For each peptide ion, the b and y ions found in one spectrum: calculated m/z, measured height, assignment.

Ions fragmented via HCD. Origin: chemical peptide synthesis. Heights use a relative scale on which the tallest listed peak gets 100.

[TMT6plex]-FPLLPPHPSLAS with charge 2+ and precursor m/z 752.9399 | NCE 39
- mz 177.087 abund 2 [y(2)]
- mz 290.171 abund 2 [y(3)]
- mz 377.239 abund 39 [b(1)]
- mz 474.256 abund 13 [y(5)]
- mz 516.316 abund 10 [b(7)^2]
- mz 564.842 abund 1 [b(8)^2]
- mz 587.375 abund 43 [b(3)]
- mz 608.358 abund 6 [b(9)^2]
- mz 611.315 abund 3 [y(6)]
- mz 664.900 abund 1 [b(10)^2]
- mz 700.460 abund 100 [b(4)]
- mz 708.367 abund 2 [y(7)]
- mz 797.512 abund 3 [b(5)]
- mz 805.420 abund 13 [y(8)]
- mz 1031.624 abund 5 [b(7)]
- mz 1128.641 abund 2 [y(11)]

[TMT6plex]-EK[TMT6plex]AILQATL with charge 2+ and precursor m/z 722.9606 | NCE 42
- mz 132.102 abund 6 [y(1)]
- mz 233.150 abund 12 [y(2)]
- mz 450.800 abund 100 [b(4)^2]
- mz 507.342 abund 76 [b(5)^2]
- mz 571.371 abund 70 [b(6)^2]
- mz 606.889 abund 11 [b(7)^2]
- mz 716.471 abund 18 [b(2)]
- mz 787.508 abund 27 [b(3)]
- mz 900.592 abund 23 [b(4)]
- mz 1013.676 abund 12 [b(5)]
- mz 1141.734 abund 5 [b(6)]

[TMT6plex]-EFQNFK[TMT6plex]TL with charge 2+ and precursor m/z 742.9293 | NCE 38
- mz 359.213 abund 100 [b(1)]
- mz 506.281 abund 37 [b(2)]
- mz 590.407 abund 38 [y(3)]
- mz 626.858 abund 40 [b(6)^2]
- mz 634.340 abund 40 [b(3)]
- mz 677.382 abund 29 [b(7)^2]
- mz 737.476 abund 27 [y(4)]
- mz 748.383 abund 49 [b(4)]
- mz 851.519 abund 25 [y(5)]
- mz 895.451 abund 30 [b(5)]
- mz 979.577 abund 18 [y(6)]
- mz 1126.646 abund 31 [y(7)]

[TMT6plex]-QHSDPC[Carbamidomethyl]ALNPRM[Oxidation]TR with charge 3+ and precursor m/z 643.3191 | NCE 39
- mz 175.119 abund 14 [y(1)]
- mz 248.147 abund 4 [b(2)^2]
- mz 276.167 abund 4 [y(2)]
- mz 338.682 abund 2 [y(5)^2]
- mz 349.177 abund 25 [b(4)^2]
- mz 358.229 abund 21 [b(1)]
- mz 397.703 abund 4 [b(5)^2]
- mz 477.719 abund 14 [b(6)^2]
- mz 495.288 abund 9 [b(2)]
- mz 513.237 abund 12 [b(7)^2]
- mz 569.779 abund 2 [b(8)^2]
- mz 582.320 abund 7 [b(3)]
- mz 616.305 abund 64 [y(10)^2]
- mz 626.801 abund 2 [b(9)^2]
- mz 697.347 abund 100 [b(4)]
- mz 785.864 abund 2 [y(13)^2]

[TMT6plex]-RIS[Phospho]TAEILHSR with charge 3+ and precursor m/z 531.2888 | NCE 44
- mz 175.119 abund 100 [y(1)]
- mz 193.639 abund 85 [b(1)^2]
- mz 200.109 abund 17 [y(3)^2]
- mz 250.181 abund 5 [b(2)^2]
- mz 256.651 abund 9 [y(4)^2]
- mz 262.151 abund 40 [y(2)]
- mz 333.681 abund 2 [b(3)^2]
- mz 386.271 abund 22 [b(1)]
- mz 399.210 abund 55 [y(3)]
- mz 419.723 abund 2 [b(5)^2]
- mz 484.244 abund 9 [b(6)^2]
- mz 512.294 abund 55 [y(4)]
- mz 625.378 abund 31 [y(5)]
- mz 754.421 abund 16 [y(6)]
- mz 825.458 abund 11 [y(7)]
- mz 926.505 abund 5 [y(8)]

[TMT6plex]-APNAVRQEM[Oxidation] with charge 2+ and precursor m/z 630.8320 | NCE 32
- mz 166.053 abund 31 [y(1)]
- mz 301.207 abund 100 [b(1)]
- mz 419.758 abund 31 [b(6)^2]
- mz 480.732 abund 6 [y(8)^2]
- mz 483.788 abund 12 [b(7)^2]
- mz 512.303 abund 6 [b(3)]
- mz 548.309 abund 88 [b(8)^2]
- mz 583.340 abund 25 [b(4)]
- mz 682.409 abund 38 [b(5)]
- mz 960.457 abund 94 [y(8)]

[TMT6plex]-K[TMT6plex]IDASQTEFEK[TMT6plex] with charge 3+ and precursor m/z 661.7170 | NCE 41
- mz 294.218 abund 13 [b(1)^2]
- mz 350.760 abund 5 [b(2)^2]
- mz 376.276 abund 35 [y(1)]
- mz 408.273 abund 100 [b(3)^2]
- mz 443.792 abund 11 [b(4)^2]
- mz 487.308 abund 19 [b(5)^2]
- mz 505.318 abund 21 [y(2)]
- mz 551.337 abund 17 [b(6)^2]
- mz 587.428 abund 8 [b(1)]
- mz 601.861 abund 7 [b(7)^2]
- mz 666.382 abund 7 [b(8)^2]
- mz 700.512 abund 2 [b(2)]
- mz 739.916 abund 1 [b(9)^2]
- mz 781.429 abund 8 [y(4)]
- mz 815.539 abund 11 [b(3)]
- mz 882.477 abund 8 [y(5)]
- mz 886.576 abund 3 [b(4)]
- mz 973.608 abund 4 [b(5)]
- mz 1010.536 abund 1 [y(6)]
- mz 1097.568 abund 2 [y(7)]
- mz 1101.667 abund 2 [b(6)]
- mz 1168.605 abund 3 [y(8)]
- mz 1283.632 abund 1 [y(9)]
- mz 1331.757 abund 1 [b(8)]

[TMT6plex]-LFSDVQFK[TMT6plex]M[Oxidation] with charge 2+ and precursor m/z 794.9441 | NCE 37
- mz 166.053 abund 1 [y(1)]
- mz 343.254 abund 57 [b(1)]
- mz 490.323 abund 28 [b(2)]
- mz 523.311 abund 5 [y(2)]
- mz 577.355 abund 12 [b(3)]
- mz 670.380 abund 4 [y(3)]
- mz 692.382 abund 100 [b(4)]
- mz 712.421 abund 37 [b(8)^2]
- mz 791.450 abund 31 [b(5)]
- mz 798.438 abund 4 [y(4)]
- mz 897.507 abund 5 [y(5)]
- mz 919.509 abund 44 [b(6)]
- mz 1012.534 abund 1 [y(6)]
- mz 1066.577 abund 21 [b(7)]
- mz 1099.566 abund 6 [y(7)]
- mz 1246.634 abund 4 [y(8)]

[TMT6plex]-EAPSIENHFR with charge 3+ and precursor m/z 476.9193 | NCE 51
- mz 175.119 abund 30 [y(1)]
- mz 230.127 abund 4 [y(3)^2]
- mz 287.148 abund 2 [y(4)^2]
- mz 322.187 abund 19 [y(2)]
- mz 359.213 abund 100 [b(1)]
- mz 430.250 abund 83 [b(2)]
- mz 459.246 abund 5 [y(3)]
- mz 527.303 abund 13 [b(3)]
- mz 573.289 abund 5 [y(4)]
- mz 614.335 abund 17 [b(4)]
- mz 702.332 abund 4 [y(5)]
- mz 902.448 abund 1 [y(7)]

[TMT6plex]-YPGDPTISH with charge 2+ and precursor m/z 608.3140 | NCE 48
- mz 156.077 abund 100 [y(1)]
- mz 243.109 abund 32 [y(2)]
- mz 356.193 abund 2 [y(3)]
- mz 393.234 abund 79 [b(1)]
- mz 490.286 abund 4 [b(2)]
- mz 547.308 abund 15 [b(3)]
- mz 554.293 abund 1 [y(5)]
- mz 662.335 abund 94 [b(4)]
- mz 759.387 abund 3 [b(5)]
- mz 860.435 abund 3 [b(6)]

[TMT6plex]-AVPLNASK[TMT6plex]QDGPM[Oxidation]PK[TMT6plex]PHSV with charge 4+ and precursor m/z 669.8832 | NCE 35
- mz 205.118 abund 3 [y(2)]
- mz 301.207 abund 15 [b(1)]
- mz 342.177 abund 10 [y(3)]
- mz 398.748 abund 1 [y(5)^2]
- mz 400.276 abund 62 [b(2)]
- mz 439.230 abund 41 [y(4)]
- mz 447.274 abund 19 [y(6)^2]
- mz 497.328 abund 1 [b(3)]
- mz 569.318 abund 5 [y(8)^2]
- mz 597.829 abund 21 [y(9)^2]
- mz 610.413 abund 17 [b(4)]
- mz 620.395 abund 19 [b(8)^2]
- mz 628.013 abund 1 [y(13)^3]
- mz 684.424 abund 8 [b(9)^2]
- mz 724.456 abund 10 [b(5)]
- mz 727.401 abund 3 [y(16)^3]
- mz 741.938 abund 100 [b(10)^2]
- mz 746.768 abund 62 [b(15)^3]
- mz 759.752 abund 4 [y(17)^3]
- mz 770.448 abund 45 [b(11)^2]
- mz 795.493 abund 6 [b(6)]
- mz 796.488 abund 6 [y(5)]
- mz 824.805 abund 3 [b(17)^3]
- mz 882.525 abund 3 [b(7)]
- mz 892.492 abund 9 [b(13)^2]
- mz 893.541 abund 31 [y(6)]
- mz 941.516 abund 3 [y(13)^2]

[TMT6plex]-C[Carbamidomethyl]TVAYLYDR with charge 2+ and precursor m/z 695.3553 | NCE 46
- mz 175.119 abund 100 [y(1)]
- mz 290.146 abund 7 [y(2)]
- mz 390.201 abund 32 [b(1)]
- mz 453.209 abund 5 [y(3)]
- mz 491.249 abund 40 [b(2)]
- mz 566.293 abund 5 [y(4)]
- mz 590.317 abund 47 [b(3)]
- mz 661.354 abund 59 [b(4)]
- mz 729.357 abund 3 [y(5)]
- mz 800.394 abund 4 [y(6)]
- mz 824.417 abund 13 [b(5)]
- mz 1000.510 abund 3 [y(8)]

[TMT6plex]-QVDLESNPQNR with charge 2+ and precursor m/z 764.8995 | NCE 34
- mz 175.119 abund 36 [y(1)]
- mz 289.162 abund 8 [y(2)]
- mz 358.229 abund 97 [b(1)]
- mz 417.220 abund 2 [y(3)]
- mz 457.297 abund 34 [b(2)]
- mz 479.241 abund 2 [y(8)^2]
- mz 514.273 abund 33 [y(4)]
- mz 572.324 abund 100 [b(3)]
- mz 628.316 abund 7 [y(5)]
- mz 685.408 abund 13 [b(4)]
- mz 715.348 abund 27 [y(6)]
- mz 814.451 abund 19 [b(5)]
- mz 844.391 abund 7 [y(7)]
- mz 901.483 abund 7 [b(6)]
- mz 957.475 abund 33 [y(8)]
- mz 1015.526 abund 17 [b(7)]
- mz 1072.502 abund 9 [y(9)]
- mz 1171.570 abund 5 [y(10)]